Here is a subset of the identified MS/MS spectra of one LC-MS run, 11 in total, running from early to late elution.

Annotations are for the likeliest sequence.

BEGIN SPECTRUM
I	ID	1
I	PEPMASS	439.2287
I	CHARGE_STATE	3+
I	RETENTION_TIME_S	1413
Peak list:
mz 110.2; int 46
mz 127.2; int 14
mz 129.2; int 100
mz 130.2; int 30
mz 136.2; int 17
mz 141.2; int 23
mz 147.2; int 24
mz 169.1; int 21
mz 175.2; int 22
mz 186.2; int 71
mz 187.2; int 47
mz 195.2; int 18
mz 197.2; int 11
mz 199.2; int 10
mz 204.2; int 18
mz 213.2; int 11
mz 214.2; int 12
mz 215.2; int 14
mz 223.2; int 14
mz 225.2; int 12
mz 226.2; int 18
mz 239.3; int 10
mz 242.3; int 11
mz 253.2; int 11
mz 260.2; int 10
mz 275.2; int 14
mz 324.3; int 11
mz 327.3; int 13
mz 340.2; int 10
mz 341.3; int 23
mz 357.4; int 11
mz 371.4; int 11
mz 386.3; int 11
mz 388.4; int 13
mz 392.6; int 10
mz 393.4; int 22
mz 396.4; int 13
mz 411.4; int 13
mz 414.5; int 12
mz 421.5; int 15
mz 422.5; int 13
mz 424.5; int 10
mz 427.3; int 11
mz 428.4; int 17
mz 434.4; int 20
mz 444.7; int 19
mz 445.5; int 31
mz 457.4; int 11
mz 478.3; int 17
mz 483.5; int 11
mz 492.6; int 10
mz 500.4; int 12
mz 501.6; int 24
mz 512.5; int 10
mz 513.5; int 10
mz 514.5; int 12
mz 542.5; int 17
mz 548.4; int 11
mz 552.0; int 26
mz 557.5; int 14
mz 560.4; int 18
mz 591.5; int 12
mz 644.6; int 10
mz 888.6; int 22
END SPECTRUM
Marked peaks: 147.2 is y1, 204.2 is y2, 341.3 is y3, 478.3 is y4, 591.5 is y5, 393.4 is y7²⁺, 888.6 is y8, 501.6 is y9²⁺, 552.0 is y10²⁺, 214.2 is b2, 428.4 is b4, 129.2 is y1-H2O, 324.3 is y3-NH3, 197.2 is b2-NH3, 186.2 is a2 or y2-H2O, 110.2 is immonium H
Likeliest peptide: NVTLCGHLHHGK
ID confidence: 90%
Protein: 116 kDa U5 small nuclear ribonucleoprotein component (EFTUD2, Q15029)
Location: 131-142

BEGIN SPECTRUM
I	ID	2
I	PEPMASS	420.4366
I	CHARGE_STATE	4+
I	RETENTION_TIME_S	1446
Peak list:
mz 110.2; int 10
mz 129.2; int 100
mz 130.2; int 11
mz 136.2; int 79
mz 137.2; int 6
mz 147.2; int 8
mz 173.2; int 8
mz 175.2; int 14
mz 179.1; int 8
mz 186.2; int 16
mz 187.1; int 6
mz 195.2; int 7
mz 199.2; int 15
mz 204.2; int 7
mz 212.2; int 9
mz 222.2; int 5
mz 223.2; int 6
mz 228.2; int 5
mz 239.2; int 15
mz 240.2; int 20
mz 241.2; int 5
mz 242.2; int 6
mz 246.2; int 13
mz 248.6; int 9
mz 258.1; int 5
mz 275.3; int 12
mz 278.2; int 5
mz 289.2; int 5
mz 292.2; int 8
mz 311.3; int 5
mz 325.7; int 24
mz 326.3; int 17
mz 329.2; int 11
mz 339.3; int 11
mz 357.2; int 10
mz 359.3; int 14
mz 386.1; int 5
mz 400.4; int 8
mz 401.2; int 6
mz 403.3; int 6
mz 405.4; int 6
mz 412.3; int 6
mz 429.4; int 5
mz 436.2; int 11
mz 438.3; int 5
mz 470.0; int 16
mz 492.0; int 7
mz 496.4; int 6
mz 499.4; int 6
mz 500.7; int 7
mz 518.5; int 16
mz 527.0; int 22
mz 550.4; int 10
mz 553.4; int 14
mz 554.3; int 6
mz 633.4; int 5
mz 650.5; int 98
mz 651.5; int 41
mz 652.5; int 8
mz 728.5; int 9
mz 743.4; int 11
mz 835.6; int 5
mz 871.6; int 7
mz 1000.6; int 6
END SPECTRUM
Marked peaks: 175.2 is y1, 246.2 is y2, 359.3 is y3, 496.4 is y4, 553.4 is y5, 650.5 is y6, 325.7 is y6²⁺, 835.6 is y8, 470.0 is y9²⁺, 527.0 is y10²⁺, 258.1 is b2, 228.2 is y2-H2O, 633.4 is y6-NH3, 240.2 is b2-H2O, 436.2 is a4, 110.2 is immonium H, 136.2 is immonium Y, 554.3 is y5+i, 651.5 is y6+i
Likeliest peptide: EQCCYNCGKPGHLAR
ID confidence: 90%
Protein: CCHC-type zinc finger nucleic acid binding protein (CNBP, P62633)
Location: 95-109

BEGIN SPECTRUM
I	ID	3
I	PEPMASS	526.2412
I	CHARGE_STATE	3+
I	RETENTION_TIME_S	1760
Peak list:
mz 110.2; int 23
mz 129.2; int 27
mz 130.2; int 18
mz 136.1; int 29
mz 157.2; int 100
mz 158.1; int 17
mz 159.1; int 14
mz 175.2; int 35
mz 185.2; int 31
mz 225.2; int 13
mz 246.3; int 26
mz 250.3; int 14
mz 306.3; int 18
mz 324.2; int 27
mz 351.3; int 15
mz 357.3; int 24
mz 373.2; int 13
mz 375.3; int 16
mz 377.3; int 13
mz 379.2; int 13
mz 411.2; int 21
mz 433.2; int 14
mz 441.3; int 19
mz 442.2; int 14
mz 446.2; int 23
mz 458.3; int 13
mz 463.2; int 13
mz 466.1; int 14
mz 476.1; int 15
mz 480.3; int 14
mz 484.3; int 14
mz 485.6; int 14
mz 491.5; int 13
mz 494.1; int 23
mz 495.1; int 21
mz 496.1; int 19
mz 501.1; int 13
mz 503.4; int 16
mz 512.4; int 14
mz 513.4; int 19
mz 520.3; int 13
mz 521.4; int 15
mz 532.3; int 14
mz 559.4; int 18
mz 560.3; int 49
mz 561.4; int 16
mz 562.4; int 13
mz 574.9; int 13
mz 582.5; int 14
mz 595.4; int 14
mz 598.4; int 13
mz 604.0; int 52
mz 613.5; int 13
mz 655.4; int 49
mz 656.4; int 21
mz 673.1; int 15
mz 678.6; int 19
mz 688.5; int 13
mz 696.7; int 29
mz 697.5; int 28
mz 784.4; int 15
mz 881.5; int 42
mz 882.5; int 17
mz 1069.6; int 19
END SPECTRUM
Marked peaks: 250.3 is y2, 598.4 is y6, 655.4 is y7, 784.4 is y8, 881.5 is y9, 441.3 is y9²⁺, 1069.6 is y11, 604.0 is y12²⁺, 185.2 is b2, 595.4 is b6, 129.2 is y1-H2O, 157.2 is a2, 110.2 is immonium H, 656.4 is y7+i, 882.5 is y9+i
Likeliest peptide: AISVHSTPEGCSSACK
ID confidence: 90%
Protein: Insulin-like growth factor 2 mRNA-binding protein 1 (IGF2BP1, Q9NZI8)
Location: 243-258

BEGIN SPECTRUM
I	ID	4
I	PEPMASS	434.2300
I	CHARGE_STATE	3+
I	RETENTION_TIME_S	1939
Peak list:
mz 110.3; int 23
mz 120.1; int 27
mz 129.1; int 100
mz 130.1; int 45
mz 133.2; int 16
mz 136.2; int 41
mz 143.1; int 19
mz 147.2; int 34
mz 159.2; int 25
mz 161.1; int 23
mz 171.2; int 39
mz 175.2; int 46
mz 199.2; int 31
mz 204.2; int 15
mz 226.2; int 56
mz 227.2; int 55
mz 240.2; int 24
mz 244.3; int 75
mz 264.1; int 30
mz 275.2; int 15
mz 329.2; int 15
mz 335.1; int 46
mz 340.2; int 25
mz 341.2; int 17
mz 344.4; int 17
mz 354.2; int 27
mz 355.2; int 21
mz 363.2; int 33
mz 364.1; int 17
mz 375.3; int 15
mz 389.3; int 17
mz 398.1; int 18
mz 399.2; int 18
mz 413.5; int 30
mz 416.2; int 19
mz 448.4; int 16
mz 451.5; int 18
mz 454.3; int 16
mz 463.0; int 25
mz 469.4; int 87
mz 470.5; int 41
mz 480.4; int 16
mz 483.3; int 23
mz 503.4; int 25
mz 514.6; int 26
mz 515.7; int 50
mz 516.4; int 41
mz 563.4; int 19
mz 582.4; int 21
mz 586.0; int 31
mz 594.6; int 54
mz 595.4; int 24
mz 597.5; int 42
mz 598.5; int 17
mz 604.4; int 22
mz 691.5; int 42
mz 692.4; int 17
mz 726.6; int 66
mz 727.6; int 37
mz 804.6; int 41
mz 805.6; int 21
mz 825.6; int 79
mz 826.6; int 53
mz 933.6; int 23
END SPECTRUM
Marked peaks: 147.2 is y1, 244.3 is y2, 469.4 is y4, 597.5 is y5, 726.6 is y6, 825.6 is y7, 413.5 is y7²⁺, 463.0 is y8²⁺, 514.6 is y9²⁺, 594.6 is y11²⁺, 171.2 is b2, 226.2 is y2-H2O, 143.1 is a2, 598.5 is y5+i, 727.6 is y6+i, 826.6 is y7+i
Likeliest peptide: LGCCVVEKPQPK
ID confidence: 90%
Protein: CDC42 small effector protein 1 (CDC42SE1, Q9NRR8)
Location: 8-19

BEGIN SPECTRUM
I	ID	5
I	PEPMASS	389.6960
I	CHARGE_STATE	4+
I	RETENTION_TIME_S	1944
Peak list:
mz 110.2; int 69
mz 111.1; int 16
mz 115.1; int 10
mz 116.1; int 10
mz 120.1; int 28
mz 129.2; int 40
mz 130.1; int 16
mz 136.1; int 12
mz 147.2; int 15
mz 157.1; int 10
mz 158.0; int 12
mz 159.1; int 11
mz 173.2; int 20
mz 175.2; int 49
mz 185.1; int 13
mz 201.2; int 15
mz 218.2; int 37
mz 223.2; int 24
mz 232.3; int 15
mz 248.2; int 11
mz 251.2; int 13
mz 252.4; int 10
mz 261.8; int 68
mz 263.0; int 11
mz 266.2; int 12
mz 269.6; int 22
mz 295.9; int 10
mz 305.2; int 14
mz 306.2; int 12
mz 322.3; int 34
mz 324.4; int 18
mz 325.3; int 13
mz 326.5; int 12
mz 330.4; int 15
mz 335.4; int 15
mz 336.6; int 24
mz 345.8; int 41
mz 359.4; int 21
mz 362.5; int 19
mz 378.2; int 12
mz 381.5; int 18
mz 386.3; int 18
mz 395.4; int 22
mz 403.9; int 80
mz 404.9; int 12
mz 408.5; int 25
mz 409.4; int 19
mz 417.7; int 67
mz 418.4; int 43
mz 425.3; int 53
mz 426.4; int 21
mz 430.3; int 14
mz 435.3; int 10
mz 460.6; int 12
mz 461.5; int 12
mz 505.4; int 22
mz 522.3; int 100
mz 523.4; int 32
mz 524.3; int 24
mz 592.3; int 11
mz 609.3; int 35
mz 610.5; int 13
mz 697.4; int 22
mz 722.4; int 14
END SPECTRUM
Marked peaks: 175.2 is y1, 322.3 is y2, 425.3 is y3, 522.3 is y4, 261.8 is y4²⁺, 609.3 is y5, 722.4 is y6, 430.3 is y7²⁺, 266.2 is b2, 697.4 is b6, 417.7 is b7²⁺, 345.8 is b9³⁺, 157.1 is y1-H2O, 592.3 is y5-NH3, 248.2 is b2-H2O, 305.2 is y2-NH3 or y5²⁺, 110.2 is immonium H, 120.1 is immonium F, 426.4 is y3+i, 610.5 is y5+i
Likeliest peptide: HKNMSVHLSPCFR
ID confidence: 90%
Protein: Small ribosomal subunit protein uS17 (RPS11, P62280)
Location: 106-118

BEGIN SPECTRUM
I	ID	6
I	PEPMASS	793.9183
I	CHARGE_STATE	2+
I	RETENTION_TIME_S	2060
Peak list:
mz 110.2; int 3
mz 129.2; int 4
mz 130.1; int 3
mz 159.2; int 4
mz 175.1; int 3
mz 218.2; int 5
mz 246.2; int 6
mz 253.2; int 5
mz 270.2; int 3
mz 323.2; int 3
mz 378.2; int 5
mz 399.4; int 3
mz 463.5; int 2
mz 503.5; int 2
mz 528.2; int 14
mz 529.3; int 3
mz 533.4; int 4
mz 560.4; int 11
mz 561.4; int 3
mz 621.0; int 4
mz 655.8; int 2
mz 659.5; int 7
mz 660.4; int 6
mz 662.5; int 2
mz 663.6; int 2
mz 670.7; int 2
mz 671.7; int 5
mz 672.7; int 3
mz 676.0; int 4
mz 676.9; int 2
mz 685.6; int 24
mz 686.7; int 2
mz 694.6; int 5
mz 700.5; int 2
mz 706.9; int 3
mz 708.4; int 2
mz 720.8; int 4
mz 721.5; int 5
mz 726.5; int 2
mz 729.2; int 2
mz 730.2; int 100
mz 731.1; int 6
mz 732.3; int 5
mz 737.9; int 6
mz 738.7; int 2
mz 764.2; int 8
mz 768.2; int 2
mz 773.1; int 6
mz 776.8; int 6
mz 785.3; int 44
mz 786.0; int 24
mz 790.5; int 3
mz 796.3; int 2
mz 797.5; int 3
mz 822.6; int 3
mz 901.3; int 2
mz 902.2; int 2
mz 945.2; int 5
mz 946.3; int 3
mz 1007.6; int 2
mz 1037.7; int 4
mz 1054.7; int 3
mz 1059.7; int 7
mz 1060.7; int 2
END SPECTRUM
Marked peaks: 218.2 is y2, 533.4 is y4, 662.5 is y5, 790.5 is y6, 1059.7 is y8, 270.2 is b2, 528.2 is b4, 797.5 is b6, 1054.7 is b8, 685.6 is b10²⁺, 129.2 is y1-H2O, 253.2 is b2-NH3, 1037.7 is b8-NH3, 785.3 is precursor-H2O²⁺, 159.2 is immonium W, 529.3 is b4+i, 1060.7 is y8+i
Likeliest peptide: LREELRQEWEAK
ID confidence: 99%
Molecular formula: C69H111N21O22
Calculated mass: 1585.8213 Da
Matched intensity: 31%
Cleavages seen: 6 of 11
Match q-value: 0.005
Protein: Protein FAM50A (FAM50A, Q14320)
Location: 179-190

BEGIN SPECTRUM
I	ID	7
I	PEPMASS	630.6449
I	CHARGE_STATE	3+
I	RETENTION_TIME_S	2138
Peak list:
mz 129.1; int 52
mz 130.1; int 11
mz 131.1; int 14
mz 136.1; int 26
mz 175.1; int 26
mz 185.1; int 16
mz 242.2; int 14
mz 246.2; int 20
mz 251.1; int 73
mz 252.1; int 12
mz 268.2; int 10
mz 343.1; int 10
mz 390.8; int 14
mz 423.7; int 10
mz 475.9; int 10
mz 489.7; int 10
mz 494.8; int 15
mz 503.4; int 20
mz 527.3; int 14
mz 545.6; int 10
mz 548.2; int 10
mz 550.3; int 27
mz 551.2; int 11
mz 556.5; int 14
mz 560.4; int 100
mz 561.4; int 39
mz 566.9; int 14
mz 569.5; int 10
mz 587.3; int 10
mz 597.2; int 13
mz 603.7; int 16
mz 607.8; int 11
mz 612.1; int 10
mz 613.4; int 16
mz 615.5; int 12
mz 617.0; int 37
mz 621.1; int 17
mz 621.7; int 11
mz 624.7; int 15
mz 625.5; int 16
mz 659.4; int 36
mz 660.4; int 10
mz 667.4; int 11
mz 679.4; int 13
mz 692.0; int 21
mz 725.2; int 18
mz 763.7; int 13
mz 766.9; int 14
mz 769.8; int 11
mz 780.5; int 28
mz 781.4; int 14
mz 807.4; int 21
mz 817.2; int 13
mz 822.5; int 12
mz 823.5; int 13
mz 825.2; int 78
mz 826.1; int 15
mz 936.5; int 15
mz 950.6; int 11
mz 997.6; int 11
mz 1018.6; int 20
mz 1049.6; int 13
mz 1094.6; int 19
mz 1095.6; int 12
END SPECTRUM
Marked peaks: 175.1 is y1, 679.4 is y6, 780.5 is y7, 390.8 is y7²⁺, 950.6 is y9, 475.9 is y9²⁺, 617.0 is y12²⁺, 667.4 is y13²⁺, 725.2 is y14²⁺, 825.2 is y16²⁺, 242.2 is b2, 997.6 is b10, 624.7 is precursor-H2O³⁺, 781.4 is y7+i
Likeliest peptide: KLPCDTPGQGLTCSGEKR
ID confidence: 90%
Protein: Nuclear receptor coactivator 3 (NCOA3, Q9Y6Q9)
Location: 19-36

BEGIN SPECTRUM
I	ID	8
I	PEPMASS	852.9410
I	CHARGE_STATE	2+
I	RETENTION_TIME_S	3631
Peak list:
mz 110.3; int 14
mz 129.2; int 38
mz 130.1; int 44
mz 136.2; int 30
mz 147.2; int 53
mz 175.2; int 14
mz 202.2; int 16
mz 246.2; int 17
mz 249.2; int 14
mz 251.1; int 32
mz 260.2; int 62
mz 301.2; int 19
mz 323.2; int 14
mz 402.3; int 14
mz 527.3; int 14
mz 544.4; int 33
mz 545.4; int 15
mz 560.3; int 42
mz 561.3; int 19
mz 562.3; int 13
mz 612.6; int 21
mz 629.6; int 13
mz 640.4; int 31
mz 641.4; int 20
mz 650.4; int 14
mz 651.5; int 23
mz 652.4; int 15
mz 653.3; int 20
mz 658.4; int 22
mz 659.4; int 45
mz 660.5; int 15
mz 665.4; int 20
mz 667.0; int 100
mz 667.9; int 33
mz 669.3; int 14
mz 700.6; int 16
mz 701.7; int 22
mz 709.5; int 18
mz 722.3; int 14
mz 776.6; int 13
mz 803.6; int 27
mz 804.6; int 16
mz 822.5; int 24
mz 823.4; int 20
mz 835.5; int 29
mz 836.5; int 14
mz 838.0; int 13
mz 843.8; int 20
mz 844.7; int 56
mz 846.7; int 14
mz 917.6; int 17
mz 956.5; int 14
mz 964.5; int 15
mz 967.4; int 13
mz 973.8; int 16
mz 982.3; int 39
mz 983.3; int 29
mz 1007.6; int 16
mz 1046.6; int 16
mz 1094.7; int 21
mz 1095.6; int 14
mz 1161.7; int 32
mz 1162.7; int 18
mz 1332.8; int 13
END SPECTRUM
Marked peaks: 147.2 is y1, 260.2 is y2, 544.4 is y5, 659.4 is y6, 527.3 is b5, 640.4 is b6, 803.6 is b7, 402.3 is b7²⁺, 917.6 is b8, 1046.6 is b9, 1161.7 is b10, 667.0 is b12²⁺, 130.1 is y1-NH3, 129.2 is a1, 136.2 is immonium Y, 545.4 is y5+i, 660.5 is y6+i, 804.6 is b7+i, 1162.7 is b10+i
Likeliest peptide: RGPCIIYNEDNGIIK
ID confidence: 90%
Protein: Large ribosomal subunit protein uL4 (RPL4, P36578)
Location: 205-219

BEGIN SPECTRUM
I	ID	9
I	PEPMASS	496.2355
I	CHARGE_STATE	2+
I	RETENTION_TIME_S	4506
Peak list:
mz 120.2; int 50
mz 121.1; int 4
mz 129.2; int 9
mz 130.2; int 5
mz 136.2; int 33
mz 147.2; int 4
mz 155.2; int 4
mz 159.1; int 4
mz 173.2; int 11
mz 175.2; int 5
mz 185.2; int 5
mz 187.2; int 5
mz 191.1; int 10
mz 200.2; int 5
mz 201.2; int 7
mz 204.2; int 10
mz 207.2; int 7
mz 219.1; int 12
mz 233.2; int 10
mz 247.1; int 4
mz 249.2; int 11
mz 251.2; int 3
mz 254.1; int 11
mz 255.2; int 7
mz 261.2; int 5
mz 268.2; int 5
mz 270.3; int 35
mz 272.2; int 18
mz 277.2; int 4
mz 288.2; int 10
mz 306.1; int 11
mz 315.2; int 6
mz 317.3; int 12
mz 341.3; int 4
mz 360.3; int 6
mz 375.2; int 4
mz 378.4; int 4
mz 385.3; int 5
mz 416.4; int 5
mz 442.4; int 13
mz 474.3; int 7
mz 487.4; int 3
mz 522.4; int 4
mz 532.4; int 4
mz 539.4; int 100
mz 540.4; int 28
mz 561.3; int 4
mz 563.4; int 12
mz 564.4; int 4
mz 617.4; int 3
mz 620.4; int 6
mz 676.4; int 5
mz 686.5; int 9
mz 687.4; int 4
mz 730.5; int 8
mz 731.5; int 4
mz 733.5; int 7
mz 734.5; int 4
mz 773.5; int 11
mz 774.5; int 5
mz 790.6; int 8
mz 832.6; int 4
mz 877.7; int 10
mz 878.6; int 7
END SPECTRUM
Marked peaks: 175.2 is y1, 272.2 is y2, 385.3 is y3, 442.4 is y4, 539.4 is y5, 270.3 is y5²⁺, 686.5 is y6, 773.5 is y7, 219.1 is b2, 306.1 is b3, 254.1 is y2-H2O, 522.4 is y5-NH3, 201.2 is b2-H2O, 288.2 is b3-H2O, 191.1 is a2, 120.2 is immonium F, 540.4 is y5+i, 687.4 is y6+i, 774.5 is y7+i
Likeliest peptide: DCSFPGLPR
ID confidence: 90%
Protein: E3 ubiquitin ligase TRAF3IP2 (TRAF3IP2, O43734)
Location: 340-348

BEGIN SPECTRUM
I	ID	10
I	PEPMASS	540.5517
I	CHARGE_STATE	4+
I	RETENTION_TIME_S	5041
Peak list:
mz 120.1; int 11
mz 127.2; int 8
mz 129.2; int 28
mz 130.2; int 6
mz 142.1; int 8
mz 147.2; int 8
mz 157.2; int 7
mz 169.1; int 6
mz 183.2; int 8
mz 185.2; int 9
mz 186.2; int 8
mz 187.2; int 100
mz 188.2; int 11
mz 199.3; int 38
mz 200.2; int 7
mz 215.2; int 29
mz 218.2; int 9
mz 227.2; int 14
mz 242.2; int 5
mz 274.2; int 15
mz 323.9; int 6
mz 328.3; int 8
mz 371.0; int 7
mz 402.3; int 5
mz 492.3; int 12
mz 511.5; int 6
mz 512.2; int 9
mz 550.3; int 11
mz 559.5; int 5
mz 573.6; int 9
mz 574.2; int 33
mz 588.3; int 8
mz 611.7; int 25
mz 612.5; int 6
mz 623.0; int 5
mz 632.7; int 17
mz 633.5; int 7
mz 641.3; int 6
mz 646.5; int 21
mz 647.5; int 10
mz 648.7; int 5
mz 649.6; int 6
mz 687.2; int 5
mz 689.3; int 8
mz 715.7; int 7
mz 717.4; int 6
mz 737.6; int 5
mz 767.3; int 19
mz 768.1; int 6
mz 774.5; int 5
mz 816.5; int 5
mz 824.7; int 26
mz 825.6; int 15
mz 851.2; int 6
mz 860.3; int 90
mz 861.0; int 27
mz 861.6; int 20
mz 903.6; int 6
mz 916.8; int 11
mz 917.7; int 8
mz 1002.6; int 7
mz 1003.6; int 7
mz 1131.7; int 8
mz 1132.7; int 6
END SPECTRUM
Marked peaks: 147.2 is y1, 218.2 is y2, 402.3 is y4, 646.5 is y6, 323.9 is y6²⁺, 774.5 is y7, 903.6 is y8, 1002.6 is y9, 1131.7 is y10, 623.0 is y11²⁺, 687.2 is y12²⁺, 715.7 is y13²⁺, 767.3 is y14²⁺, 824.7 is y15²⁺, 550.3 is y15³⁺, 860.3 is y16²⁺, 916.8 is y17²⁺, 611.7 is y17³⁺, 215.2 is b2, 328.3 is b3, 129.2 is y1-H2O, 187.2 is a2, 120.1 is immonium F, 647.5 is y6+i, 1132.7 is y10+i
Likeliest peptide: DVIIADCGKIEVEKPFAIAK
ID confidence: 90%
Protein: Peptidyl-prolyl cis-trans isomerase B (PPIB, P23284)
Location: 196-215

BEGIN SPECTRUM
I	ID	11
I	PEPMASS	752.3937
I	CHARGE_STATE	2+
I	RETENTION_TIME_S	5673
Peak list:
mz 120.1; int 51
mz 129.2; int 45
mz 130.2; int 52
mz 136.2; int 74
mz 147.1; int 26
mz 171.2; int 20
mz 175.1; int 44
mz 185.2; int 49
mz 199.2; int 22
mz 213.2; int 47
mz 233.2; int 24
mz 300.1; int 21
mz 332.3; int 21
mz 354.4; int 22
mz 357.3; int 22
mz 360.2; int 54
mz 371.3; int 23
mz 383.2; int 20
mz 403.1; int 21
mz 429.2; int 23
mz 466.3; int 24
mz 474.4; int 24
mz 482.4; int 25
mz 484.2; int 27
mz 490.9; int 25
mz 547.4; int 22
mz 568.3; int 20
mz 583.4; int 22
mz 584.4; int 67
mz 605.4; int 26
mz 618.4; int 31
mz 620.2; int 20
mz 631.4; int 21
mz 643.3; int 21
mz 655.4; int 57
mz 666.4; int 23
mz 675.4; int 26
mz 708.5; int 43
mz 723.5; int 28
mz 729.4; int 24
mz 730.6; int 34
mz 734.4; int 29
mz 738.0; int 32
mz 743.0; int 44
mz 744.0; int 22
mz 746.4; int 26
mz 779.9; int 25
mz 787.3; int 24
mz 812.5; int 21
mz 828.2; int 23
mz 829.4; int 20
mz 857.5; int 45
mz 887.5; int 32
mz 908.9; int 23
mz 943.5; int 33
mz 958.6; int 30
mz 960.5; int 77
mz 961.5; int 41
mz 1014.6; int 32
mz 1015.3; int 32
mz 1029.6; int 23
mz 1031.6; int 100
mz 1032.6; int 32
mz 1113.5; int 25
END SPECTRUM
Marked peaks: 175.1 is y1, 584.4 is y5, 655.4 is y6, 857.5 is y8, 429.2 is y8²⁺, 960.5 is y9, 1031.6 is y10, 213.2 is b2, 360.2 is b3, 185.2 is a2, 332.3 is a3, 120.1 is immonium F, 961.5 is y9+i, 1032.6 is y10+i
Likeliest peptide: LVFLACCVAPTNPR
ID confidence: 90%
Protein: DNA replication licensing factor MCM6 (MCM6, Q14566)
Location: 296-309

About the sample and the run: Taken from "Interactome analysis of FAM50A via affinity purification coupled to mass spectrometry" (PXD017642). Derived from Homo sapiens. The study asks which proteins interact with FAM50A, a protein with missense variants in an X-linked intellectual disability syndrome, to test a role in the spliceosome. Strep/FLAG-tagged FAM50A was affinity purified from HEK-293T cells and compared with control purifications from untagged parental cells, in two independent replicate experiments. Streptavidin (Mag-Strep XT) affinity purification from whole-cell extracts, on-bead trypsin digestion, TCEP reduction; nanoLC-MS/MS on a 50 cm PepMap C18 column with a 120 min gradient, Orbitrap Fusion, HCD with ion-trap MS/MS. The sample: strain: HEK-293T/17; material: cells, whole-cell extract; extract: streptavidin affinity purification, on-bead tryptic digest. Proteolytic enzyme: trypsin. Setup: Orbitrap Fusion, HCD. Fragment masses are of low resolution, good to about 0.5 m/z.